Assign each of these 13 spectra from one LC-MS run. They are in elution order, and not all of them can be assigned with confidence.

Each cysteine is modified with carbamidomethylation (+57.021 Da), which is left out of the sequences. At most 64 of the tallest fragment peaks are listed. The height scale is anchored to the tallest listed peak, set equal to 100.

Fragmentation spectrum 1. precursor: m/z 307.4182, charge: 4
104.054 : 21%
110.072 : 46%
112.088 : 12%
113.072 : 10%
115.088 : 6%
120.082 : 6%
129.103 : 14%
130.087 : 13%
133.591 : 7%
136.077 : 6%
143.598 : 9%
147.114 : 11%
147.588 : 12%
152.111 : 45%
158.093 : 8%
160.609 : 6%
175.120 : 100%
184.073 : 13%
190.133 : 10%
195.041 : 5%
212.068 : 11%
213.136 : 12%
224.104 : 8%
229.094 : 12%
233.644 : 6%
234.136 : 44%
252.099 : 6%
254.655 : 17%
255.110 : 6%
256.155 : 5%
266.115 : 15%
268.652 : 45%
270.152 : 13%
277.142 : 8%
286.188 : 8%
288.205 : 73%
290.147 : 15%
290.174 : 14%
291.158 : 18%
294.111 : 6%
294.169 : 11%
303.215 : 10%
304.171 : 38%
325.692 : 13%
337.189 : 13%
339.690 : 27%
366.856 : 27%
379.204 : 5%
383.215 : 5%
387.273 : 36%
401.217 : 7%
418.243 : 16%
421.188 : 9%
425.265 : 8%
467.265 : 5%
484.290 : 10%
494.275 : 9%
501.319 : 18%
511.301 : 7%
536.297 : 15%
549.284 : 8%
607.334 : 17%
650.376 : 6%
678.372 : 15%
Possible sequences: {"HRIEAAMDRK": "firm"}
Peak labels: 104.054 imm. M | 110.072 imm. H | 112.088 imm. R-NH3 | 129.103 y1-H2O | 130.087 y1-NH3 | 143.598 y2-NH3++ | 147.114 y1 | 147.588 b2++ | 152.111 y2++ | 268.652 b4++ | 277.142 b2-NH3 | 286.188 y2-NH3 | 294.169 b2 | 303.215 y2 | 304.171 b5++ | 339.690 b6++ | 401.217 y3-NH3 | 418.243 y3 | 536.297 b4 | 549.284 y4 | 607.334 b5 | 650.376 a6 | 678.372 b6

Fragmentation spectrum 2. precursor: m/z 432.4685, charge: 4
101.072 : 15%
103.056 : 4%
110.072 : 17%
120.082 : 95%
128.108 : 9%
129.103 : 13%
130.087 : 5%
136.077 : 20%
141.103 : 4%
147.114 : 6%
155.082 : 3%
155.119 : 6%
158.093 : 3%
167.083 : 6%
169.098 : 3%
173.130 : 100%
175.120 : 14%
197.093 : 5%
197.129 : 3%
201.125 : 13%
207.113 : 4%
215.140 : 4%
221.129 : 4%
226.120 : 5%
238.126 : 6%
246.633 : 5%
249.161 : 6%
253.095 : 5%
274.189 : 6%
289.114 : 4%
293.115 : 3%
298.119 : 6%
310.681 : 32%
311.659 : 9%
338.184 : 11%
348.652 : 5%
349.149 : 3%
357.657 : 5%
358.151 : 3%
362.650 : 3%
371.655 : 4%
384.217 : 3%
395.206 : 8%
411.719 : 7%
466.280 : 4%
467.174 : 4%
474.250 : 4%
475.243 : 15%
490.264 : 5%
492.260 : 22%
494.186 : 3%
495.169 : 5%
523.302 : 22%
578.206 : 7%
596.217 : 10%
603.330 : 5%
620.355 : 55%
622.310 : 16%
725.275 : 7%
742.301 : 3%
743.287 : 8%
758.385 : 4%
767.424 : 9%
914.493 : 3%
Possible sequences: {"TVQMDHTFFPGYRK": "firm"}
Peak labels: 101.072 imm. Q | 110.072 imm. H | 120.082 imm. F | 129.103 y1-H2O | 130.087 y1-NH3 | 136.077 imm. Y | 147.114 y1 | 155.082 internal-PG | 173.130 a2 | 201.125 b2 | 253.095 internal-DH | 310.681 y5++ | 384.217 y6++ | 466.280 y3 | 474.250 internal-PGYR | 523.302 y4 | 603.330 y5-NH3 | 620.355 y5 | 767.424 y6 | 914.493 y7

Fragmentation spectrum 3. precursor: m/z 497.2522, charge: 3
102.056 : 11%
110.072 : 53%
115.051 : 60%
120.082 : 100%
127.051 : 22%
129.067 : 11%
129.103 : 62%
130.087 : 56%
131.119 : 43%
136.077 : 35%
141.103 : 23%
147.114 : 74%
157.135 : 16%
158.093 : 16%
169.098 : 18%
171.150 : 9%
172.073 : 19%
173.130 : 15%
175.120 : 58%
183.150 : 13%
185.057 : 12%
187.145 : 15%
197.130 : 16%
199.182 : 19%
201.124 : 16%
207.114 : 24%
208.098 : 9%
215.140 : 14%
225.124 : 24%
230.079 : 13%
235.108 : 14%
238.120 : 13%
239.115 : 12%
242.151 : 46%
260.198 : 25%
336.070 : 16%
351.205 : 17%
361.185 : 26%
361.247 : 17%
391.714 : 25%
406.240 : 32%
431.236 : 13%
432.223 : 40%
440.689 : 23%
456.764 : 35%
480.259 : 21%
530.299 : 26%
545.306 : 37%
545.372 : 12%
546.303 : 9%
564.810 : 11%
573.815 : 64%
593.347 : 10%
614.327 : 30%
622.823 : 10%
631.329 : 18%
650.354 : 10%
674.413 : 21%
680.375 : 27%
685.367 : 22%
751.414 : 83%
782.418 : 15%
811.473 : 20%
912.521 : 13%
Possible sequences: {"GGNN[+0.9840]SFTHEALTLK": "fair", "GGN[+0.9840]NSFTHEALTLK": "speculative"}
The fragments leave the site open.
Peak labels, taking the likeliest candidate: 102.056 imm. E | 110.072 imm. H | 115.051 b2 | 120.082 imm. F | 129.103 y1-H2O | 130.087 y1-NH3 | 147.114 y1 | 260.198 y2 | 361.247 y3 | 406.240 y7++ | 456.764 y8++ | 530.299 y9++ | 545.372 y5 | 564.810 y10-H2O++ | 573.815 y10++ | 631.329 y11++ | 674.413 y6 | 811.473 y7 | 912.521 y8

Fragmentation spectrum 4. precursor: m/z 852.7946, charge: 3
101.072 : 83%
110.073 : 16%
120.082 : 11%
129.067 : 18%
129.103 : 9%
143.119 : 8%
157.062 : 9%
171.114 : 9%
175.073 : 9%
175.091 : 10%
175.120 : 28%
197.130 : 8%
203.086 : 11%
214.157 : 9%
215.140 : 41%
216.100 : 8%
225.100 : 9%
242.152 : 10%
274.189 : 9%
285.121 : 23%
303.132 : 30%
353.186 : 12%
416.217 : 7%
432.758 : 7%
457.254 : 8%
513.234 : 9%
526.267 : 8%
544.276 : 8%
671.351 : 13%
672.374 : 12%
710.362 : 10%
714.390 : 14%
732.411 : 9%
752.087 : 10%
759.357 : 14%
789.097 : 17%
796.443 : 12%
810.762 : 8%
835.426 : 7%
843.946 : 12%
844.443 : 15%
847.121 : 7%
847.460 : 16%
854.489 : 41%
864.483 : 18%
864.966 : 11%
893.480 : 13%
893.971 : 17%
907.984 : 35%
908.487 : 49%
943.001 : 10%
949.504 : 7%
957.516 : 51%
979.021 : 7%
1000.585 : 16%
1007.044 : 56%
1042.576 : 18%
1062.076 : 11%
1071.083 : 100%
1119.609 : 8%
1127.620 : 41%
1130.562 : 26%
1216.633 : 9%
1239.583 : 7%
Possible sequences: {"SSQIGAVVSHQSSVIPDREYLRK": "good"}
Peak labels: 101.072 imm. Q | 110.073 imm. H | 129.103 y1-H2O | 157.062 b2-H2O | 175.073 b2 | 242.152 internal-IGA | 285.121 b3-H2O | 303.132 b3 | 416.217 b4 | 432.758 y6++ | 526.267 b6-H2O | 544.276 b6 | 752.087 y20+++ | 847.121 prec-NH3+++ | 847.460 prec-NH3+++ isotope | 907.984 y15++ | 908.487 y15++ isotope | 957.516 y16++ | 1007.044 y17++ | 1042.576 y18++ | 1062.076 y19-H2O++ | 1071.083 y19++ | 1127.620 y20++

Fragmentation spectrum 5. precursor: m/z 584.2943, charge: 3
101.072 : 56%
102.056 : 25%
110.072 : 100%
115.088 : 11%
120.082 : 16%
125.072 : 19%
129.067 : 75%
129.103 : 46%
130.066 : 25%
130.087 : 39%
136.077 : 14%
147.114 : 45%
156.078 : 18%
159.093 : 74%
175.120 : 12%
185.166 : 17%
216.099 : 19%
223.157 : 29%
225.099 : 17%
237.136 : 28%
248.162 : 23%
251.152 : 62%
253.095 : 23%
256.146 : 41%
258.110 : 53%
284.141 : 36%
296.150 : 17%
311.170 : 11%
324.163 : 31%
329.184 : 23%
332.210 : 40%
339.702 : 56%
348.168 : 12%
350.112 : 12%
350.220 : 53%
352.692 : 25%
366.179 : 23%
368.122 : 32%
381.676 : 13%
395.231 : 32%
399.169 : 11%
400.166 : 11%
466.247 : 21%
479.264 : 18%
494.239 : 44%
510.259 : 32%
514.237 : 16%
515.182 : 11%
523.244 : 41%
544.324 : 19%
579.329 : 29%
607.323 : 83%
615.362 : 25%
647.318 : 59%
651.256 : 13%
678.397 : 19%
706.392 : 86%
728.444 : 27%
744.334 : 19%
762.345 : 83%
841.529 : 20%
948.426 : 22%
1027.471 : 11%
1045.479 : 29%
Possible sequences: {"GAEVHLVPWN[+0.9840]HDFTK": "firm"}
Peak labels: 101.072 a2 | 102.056 imm. E | 110.072 imm. H | 120.082 imm. F | 129.067 b2 | 129.103 y1-H2O | 130.087 y1-NH3 | 147.114 y1 | 159.093 imm. W | 223.157 internal-HL-CO | 225.099 internal-N[+0.9840]H-CO | 237.136 internal-VH | 248.162 y2 | 251.152 internal-HL | 253.095 internal-N[+0.9840]H | 256.146 internal-PW-CO | 258.110 b3 | 284.141 internal-PW | 324.163 y5++ | 348.168 internal-EVH-H2O | 350.220 internal-VHL | 366.179 internal-EVH | 368.122 internal-N[+0.9840]HD | 381.676 y6++ | 395.231 y3 | 399.169 internal-PWN[+0.9840] | 400.166 internal-HDF | 479.264 internal-EVHL | 494.239 b5 | 510.259 y4 | 514.237 y8-H2O++ | 523.244 y8++ | 579.329 a6 | 607.323 b6 | 647.318 y5 | 651.256 internal-PWN[+0.9840]HD | 678.397 a7 | 706.392 b7 | 744.334 y6-H2O | 762.345 y6 | 948.426 y7 | 1027.471 y8-H2O | 1045.479 y8

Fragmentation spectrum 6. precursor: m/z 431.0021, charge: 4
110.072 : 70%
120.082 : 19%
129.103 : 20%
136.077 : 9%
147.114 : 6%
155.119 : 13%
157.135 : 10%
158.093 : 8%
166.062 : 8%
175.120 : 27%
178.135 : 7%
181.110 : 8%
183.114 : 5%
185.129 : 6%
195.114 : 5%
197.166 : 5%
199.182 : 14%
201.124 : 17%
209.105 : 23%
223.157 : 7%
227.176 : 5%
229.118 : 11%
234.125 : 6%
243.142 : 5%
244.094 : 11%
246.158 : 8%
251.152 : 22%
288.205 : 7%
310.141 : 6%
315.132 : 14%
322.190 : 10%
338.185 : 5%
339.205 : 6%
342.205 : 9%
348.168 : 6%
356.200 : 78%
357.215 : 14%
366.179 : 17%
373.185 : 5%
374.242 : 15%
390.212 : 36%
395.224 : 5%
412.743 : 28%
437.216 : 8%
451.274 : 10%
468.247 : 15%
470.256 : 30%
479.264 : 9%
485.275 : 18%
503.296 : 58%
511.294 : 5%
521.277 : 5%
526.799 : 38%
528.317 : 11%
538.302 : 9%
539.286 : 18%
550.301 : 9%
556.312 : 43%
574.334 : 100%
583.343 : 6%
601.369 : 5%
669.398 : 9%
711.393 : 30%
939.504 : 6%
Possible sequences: {"KLN[+0.9840]QALLDLHALGSAR": "good", "KLNQ[+0.9840]ALLDLHALGSAR": "speculative"}
The fragments leave the site open.
Peak labels, taking the likeliest candidate: 110.072 imm. H | 157.135 internal-AL-CO | 158.093 y1-NH3 | 175.120 y1 | 181.110 internal-HA-CO | 185.129 internal-AL | 199.182 internal-LL-CO | 201.124 internal-LN[+0.9840]-CO | 209.105 internal-HA | 223.157 internal-LH-CO | 227.176 internal-LL | 229.118 internal-LN[+0.9840] | 243.142 b4++ | 244.094 internal-N[+0.9840]Q | 246.158 y2 | 251.152 internal-LH | 315.132 internal-N[+0.9840]QA | 322.190 internal-LHA | 339.205 b3-H2O | 342.205 internal-LLD | 356.200 y7++ | 357.215 b3 | 366.179 internal-DLH | 373.185 y4-NH3 | 390.212 y4 | 412.743 y8++ | 437.216 internal-DLHA | 468.247 b4-NH3 | 470.256 y9++ | 479.264 internal-LDLH | 485.275 b4 | 503.296 y5 | 526.799 y10++ | 528.317 a5 | 538.302 b5-H2O | 539.286 b5-NH3 | 556.312 b5 | 574.334 y6 | 583.343 y11++ | 669.398 b6 | 711.393 y7 | 939.504 y9

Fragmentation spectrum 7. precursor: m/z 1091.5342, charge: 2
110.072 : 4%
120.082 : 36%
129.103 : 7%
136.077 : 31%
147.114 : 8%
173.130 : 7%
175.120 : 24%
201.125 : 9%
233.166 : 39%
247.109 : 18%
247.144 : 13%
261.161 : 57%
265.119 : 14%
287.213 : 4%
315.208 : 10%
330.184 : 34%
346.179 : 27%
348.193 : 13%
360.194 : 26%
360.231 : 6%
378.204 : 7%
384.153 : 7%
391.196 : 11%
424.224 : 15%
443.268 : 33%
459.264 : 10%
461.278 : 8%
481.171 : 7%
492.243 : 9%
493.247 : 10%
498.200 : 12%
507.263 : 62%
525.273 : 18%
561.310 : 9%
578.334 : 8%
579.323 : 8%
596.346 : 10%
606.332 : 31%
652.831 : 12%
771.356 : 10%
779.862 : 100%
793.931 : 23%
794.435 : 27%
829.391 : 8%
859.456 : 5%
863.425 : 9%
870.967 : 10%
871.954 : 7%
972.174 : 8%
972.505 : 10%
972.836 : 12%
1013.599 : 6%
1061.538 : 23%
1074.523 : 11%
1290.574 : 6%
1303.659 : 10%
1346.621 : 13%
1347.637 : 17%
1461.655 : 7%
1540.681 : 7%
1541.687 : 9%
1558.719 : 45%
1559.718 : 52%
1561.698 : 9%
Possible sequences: {"FLYTVPN[+0.9840]GNNPTGNSLTSER": "fair", "FLYTVPNGNN[+0.9840]PTGNSLTSER": "speculative", "FLYTVPNGN[+0.9840]NPTGNSLTSER": "speculative"}
The fragments leave the site open.
Peak labels, taking the likeliest candidate: 120.082 imm. F | 136.077 imm. Y | 173.130 internal-TV-CO | 175.120 y1 | 201.125 internal-TV | 233.166 a2 | 247.109 internal-YT-H2O | 261.161 b2 | 265.119 internal-YT | 360.194 internal-LYT-H2O | 378.204 internal-LYT | 384.153 internal-PN[+0.9840]GN | 391.196 y3 | 424.224 b3 | 492.243 y4 | 498.200 internal-PN[+0.9840]GNN | 507.263 b4-H2O | 525.273 b4 | 606.332 b5-H2O | 771.356 y15-NH3++ | 779.862 y15++ | 829.391 y16++ | 863.425 y8 | 1461.655 y14 | 1541.687 y15-NH3 | 1558.719 y15 | 1559.718 b15-H2O

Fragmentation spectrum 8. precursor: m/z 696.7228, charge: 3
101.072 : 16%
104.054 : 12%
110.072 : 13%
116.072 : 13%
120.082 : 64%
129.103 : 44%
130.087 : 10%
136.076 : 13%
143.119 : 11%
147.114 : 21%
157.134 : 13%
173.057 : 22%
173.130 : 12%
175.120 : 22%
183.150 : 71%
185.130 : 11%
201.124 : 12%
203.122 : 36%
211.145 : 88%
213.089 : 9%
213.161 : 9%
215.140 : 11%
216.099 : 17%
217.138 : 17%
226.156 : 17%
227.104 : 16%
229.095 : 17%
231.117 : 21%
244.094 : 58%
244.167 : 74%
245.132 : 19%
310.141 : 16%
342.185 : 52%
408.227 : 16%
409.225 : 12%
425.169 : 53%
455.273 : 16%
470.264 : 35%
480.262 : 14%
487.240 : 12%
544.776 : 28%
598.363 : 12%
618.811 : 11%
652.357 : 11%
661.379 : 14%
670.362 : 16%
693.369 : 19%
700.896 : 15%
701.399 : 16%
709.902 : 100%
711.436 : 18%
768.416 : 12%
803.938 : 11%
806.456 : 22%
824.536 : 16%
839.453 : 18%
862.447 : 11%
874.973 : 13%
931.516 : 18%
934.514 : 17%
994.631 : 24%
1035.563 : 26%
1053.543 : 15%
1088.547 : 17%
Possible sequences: {"PLMLSQPPDN[+0.9840]GIILKPEPK": "firm"}
Peak labels: 101.072 imm. Q | 104.054 imm. M | 129.103 y1-H2O | 130.087 y1-NH3 | 147.114 y1 | 173.057 internal-N[+0.9840]G | 173.130 internal-LS-CO | 183.150 a2 | 201.124 internal-LS | 211.145 b2 | 213.089 internal-PD | 216.099 internal-SQ | 217.138 internal-LM-CO | 226.156 y2-H2O | 227.104 internal-PE | 244.167 y2 | 245.132 internal-LM | 310.141 internal-PPD | 342.185 b3 | 425.169 internal-PPDN[+0.9840] | 455.273 b4 | 470.264 y4 | 598.363 y5 | 652.357 b6-H2O | 661.379 y12++ | 670.362 b6 | 700.896 y13-H2O++ | 701.399 y13-NH3++ | 709.902 y13++ | 711.436 y6 | 824.536 y7 | 994.631 y9

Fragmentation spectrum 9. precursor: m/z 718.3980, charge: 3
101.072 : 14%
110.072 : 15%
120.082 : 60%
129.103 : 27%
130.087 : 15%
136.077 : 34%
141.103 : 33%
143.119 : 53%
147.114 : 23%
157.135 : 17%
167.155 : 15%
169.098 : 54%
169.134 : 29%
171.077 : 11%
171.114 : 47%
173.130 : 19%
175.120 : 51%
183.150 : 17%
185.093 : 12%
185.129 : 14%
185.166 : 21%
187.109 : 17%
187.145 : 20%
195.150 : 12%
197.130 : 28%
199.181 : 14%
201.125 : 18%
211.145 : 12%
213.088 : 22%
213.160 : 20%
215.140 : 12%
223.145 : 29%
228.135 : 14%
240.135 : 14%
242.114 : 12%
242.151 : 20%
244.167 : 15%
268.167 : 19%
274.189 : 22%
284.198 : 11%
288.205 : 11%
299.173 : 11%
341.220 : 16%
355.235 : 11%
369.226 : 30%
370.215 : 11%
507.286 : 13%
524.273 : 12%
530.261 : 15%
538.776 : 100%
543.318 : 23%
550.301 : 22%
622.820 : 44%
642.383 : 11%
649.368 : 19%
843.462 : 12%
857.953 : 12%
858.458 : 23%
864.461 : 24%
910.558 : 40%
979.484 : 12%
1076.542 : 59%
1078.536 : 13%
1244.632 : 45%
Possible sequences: {"AVSTALVAPVPAPDNTVFEVR": "firm"}
Peak labels: 120.082 imm. F | 141.103 internal-AP-CO | 143.119 a2 | 157.135 internal-AL-CO | 169.098 internal-AP | 169.134 internal-PV-CO | 171.114 b2 | 173.130 internal-TV-CO | 175.120 y1 | 185.093 internal-PD-CO | 185.129 internal-AL | 185.166 internal-LV-CO | 187.109 internal-VS | 197.130 internal-PV | 201.125 internal-TV | 213.088 internal-PD | 213.160 internal-LV | 240.135 b3-H2O | 268.167 internal-VAP | 274.189 y2 | 284.198 internal-ALV | 355.235 internal-ALVA | 530.261 y9-NH3++ | 538.776 y9++ | 543.318 b6 | 550.301 y4 | 622.820 y11++ | 642.383 b7 | 649.368 y5 | 864.461 y7 | 979.484 y8 | 1076.542 y9 | 1244.632 y11

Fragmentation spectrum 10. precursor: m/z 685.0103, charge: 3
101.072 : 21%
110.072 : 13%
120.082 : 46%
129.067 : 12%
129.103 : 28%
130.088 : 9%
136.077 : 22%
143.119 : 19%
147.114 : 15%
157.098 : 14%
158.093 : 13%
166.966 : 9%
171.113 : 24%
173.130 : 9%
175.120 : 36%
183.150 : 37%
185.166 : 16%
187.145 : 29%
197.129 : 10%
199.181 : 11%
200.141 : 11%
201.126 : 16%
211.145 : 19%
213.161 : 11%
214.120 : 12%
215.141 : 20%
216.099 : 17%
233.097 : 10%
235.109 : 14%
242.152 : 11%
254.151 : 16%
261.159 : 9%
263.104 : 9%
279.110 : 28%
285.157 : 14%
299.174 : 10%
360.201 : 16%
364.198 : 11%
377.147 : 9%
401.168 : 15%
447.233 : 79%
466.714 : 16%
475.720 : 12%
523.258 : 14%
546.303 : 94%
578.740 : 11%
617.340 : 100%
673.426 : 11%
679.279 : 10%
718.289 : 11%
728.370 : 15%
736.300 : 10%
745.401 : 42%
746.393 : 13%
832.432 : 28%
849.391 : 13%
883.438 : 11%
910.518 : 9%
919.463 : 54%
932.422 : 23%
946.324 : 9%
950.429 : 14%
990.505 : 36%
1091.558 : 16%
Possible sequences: {"LGN[+0.9840]DFMGITLASSQAVSNAR": "firm"}
Peak labels: 101.072 imm. Q | 120.082 imm. F | 143.119 a2 | 158.093 y1-NH3 | 171.113 b2 | 175.120 y1 | 187.145 internal-IT-CO | 197.129 internal-IT-H2O | 215.141 internal-IT | 216.099 internal-SQ | 235.109 internal-DF-CO | 263.104 internal-DF | 299.174 internal-QAV | 360.201 y3 | 364.198 y7-H2O++ | 401.168 b4 | 447.233 y4 | 546.303 y5 | 617.340 y6 | 679.279 b6 | 718.289 b7-H2O | 728.370 y7-NH3 | 736.300 b7 | 745.401 y7 | 832.432 y8 | 849.391 b8 | 919.463 y9 | 932.422 b9-H2O | 950.429 b9 | 990.505 y10

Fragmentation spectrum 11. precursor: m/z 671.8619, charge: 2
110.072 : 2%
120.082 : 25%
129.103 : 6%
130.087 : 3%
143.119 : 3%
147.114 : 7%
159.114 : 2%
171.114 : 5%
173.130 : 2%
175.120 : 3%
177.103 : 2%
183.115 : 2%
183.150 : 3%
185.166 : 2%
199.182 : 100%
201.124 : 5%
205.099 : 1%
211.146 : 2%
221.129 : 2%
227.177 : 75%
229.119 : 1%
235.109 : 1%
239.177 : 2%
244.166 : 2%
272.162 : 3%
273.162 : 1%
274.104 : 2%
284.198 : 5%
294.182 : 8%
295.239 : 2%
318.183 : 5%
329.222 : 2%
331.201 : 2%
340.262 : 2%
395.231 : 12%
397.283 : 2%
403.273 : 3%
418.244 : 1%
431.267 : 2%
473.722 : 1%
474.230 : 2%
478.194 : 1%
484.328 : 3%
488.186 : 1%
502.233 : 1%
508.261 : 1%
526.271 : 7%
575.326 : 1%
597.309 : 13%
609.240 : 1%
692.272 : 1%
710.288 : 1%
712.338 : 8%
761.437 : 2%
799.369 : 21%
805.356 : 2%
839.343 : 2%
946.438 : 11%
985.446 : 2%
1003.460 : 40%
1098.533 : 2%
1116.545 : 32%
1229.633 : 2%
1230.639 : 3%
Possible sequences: {"ILLGFSDAMTFK": "tentative", "LLLGFSDAMTFK": "tentative"}
Mass alone cannot separate the I and L versions.
Peak labels, taking the likeliest candidate: 120.082 imm. F | 129.103 y1-H2O | 130.087 y1-NH3 | 143.119 internal-LG-CO | 147.114 y1 | 171.114 internal-LG | 177.103 internal-GF-CO | 199.182 a2 | 205.099 internal-GF | 227.177 b2 | 235.109 internal-FS | 274.104 internal-SDA | 284.198 internal-LLG | 294.182 y2 | 318.183 internal-LGF | 340.262 b3 | 395.231 y3 | 397.283 b4 | 431.267 internal-LLGF | 473.722 y8++ | 502.233 y9++ | 508.261 y4-H2O | 526.271 y4 | 597.309 y5 | 712.338 y6 | 799.369 y7 | 946.438 y8 | 985.446 y9-H2O | 1003.460 y9 | 1098.533 y10-H2O | 1116.545 y10 | 1229.633 y11 | 1230.639 y11 isotope

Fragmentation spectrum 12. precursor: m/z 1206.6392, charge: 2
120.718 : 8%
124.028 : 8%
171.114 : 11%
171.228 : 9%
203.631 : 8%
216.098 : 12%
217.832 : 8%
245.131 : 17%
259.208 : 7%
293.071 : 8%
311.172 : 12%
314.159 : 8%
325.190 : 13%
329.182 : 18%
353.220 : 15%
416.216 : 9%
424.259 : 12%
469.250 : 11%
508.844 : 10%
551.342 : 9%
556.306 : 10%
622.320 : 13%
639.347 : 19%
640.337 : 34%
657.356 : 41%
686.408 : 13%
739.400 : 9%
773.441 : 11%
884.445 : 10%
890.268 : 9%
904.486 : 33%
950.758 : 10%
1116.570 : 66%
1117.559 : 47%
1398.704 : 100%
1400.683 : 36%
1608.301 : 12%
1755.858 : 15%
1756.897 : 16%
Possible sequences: {"AVASLNTPFIPANPN[+0.9840]MSPLESIK": "good"}
Peak labels: 171.114 b2 | 216.098 internal-NT | 245.131 internal-PF | 311.172 b4-H2O | 329.182 b4 | 416.216 internal-SLNT | 424.259 b5-H2O | 556.306 b6 | 639.347 b7-H2O | 640.337 b7-NH3 | 657.356 b7 | 686.408 y6 | 773.441 y7 | 884.445 b9-NH3 | 904.486 y8 | 1116.570 y10 | 1398.704 y13

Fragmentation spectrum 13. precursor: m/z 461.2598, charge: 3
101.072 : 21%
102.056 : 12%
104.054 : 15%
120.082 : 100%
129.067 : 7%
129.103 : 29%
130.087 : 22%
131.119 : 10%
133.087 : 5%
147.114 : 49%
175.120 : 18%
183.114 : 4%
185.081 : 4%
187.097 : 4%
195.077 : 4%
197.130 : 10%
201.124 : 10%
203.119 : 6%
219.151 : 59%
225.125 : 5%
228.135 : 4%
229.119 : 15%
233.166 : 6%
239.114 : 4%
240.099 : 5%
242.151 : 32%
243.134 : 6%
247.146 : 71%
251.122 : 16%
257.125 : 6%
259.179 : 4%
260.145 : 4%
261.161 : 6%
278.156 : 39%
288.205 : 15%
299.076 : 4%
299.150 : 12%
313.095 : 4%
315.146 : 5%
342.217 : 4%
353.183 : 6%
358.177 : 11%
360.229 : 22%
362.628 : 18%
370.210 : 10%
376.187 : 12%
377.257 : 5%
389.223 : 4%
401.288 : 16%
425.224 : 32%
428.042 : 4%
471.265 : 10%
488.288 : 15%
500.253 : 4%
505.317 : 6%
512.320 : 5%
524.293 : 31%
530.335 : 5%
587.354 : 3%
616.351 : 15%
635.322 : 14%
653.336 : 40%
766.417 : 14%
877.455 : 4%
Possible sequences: {"VFLQQLEVFMK": "firm"}
Peak labels: 101.072 imm. Q | 102.056 imm. E | 104.054 imm. M | 120.082 imm. F | 129.103 y1-H2O | 130.087 y1-NH3 | 147.114 y1 | 201.124 internal-EV-CO | 219.151 a2 | 225.125 internal-LE-H2O | 229.119 internal-EV | 233.166 internal-FL-CO | 242.151 internal-LQ | 243.134 internal-LE | 247.146 b2 | 257.125 internal-QQ | 260.145 y2-H2O | 261.161 internal-FL | 278.156 y2 | 342.217 b3-H2O | 358.177 internal-EVF-H2O | 360.229 b3 | 370.210 internal-LQQ | 376.187 internal-EVF | 389.223 internal-FLQ | 425.224 y3 | 471.265 b4-NH3 | 488.288 b4 | 524.293 y4 | 616.351 b5 | 635.322 y5-H2O | 653.336 y5 | 766.417 y6 | 877.455 y7-NH3

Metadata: Species of origin: Homo sapiens. Sample details: method: Q Exactive, LC-MS/MS. The sample was digested using trypsin. Fragmentation used: HCD.